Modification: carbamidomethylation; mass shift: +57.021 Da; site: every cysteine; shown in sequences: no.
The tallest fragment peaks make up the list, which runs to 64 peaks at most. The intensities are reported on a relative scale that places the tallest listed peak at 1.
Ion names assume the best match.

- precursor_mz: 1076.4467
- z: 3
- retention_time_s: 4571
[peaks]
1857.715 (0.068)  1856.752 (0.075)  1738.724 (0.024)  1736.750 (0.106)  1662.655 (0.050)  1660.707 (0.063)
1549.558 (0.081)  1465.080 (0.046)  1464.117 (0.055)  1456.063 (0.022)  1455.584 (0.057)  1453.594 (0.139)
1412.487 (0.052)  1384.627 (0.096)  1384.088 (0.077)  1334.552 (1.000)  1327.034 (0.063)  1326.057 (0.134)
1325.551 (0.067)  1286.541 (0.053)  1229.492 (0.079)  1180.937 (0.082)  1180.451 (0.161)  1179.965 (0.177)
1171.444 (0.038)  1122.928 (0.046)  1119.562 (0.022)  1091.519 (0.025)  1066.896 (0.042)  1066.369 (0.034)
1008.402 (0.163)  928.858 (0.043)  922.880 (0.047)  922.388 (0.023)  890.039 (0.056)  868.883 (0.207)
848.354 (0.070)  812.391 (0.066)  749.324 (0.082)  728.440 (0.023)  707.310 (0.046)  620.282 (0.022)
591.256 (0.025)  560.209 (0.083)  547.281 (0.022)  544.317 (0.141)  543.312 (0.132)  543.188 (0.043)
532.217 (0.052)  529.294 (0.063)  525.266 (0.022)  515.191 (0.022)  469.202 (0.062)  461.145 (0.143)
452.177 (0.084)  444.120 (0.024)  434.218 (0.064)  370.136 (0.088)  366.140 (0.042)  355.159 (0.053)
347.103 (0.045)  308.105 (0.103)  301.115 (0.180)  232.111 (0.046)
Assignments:
1334.552  y23^2
301.115  b3
1179.965  y20^2
1008.402  y9
461.145  b4
1326.057  y23-NH3^2
560.209  b5
749.324  y6
1549.558  y13
1229.492  y21^2
1384.088  y24^2
1856.752  y16
1325.551  y23-H2O^2
434.218  y3
1455.584  y25-NH3^2
1464.117  y25^2
1412.487  y12
532.217  y4-NH3
1662.655  y14
1122.928  y19^2
347.103  int GEC
543.188  b5-NH3
928.858  y16^2
1171.444  y20-NH3^2
444.120  b4-NH3
620.282  y5
Possible peptides:
- NGECVPLVNLCDGHLHCEDGSDEADCVR (near certain)
Elemental formula: C127H199N41O50S4
Theoretical neutral mass: 3226.3172 Da
Mass error: +0.3 ppm
Matched intensity: 54%
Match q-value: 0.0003
Protein: Enteropeptidase (TMPRSS15, P98073)
Protein positions: 652-679
Neutral mass: 3226.318 Da
Order not fixed by the main ion series: N1-E3, P6-L7, L10-D12, G13-H14, C17-D19, G20-D22, A24-D25, C26-R28

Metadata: Digestion protease: trypsin.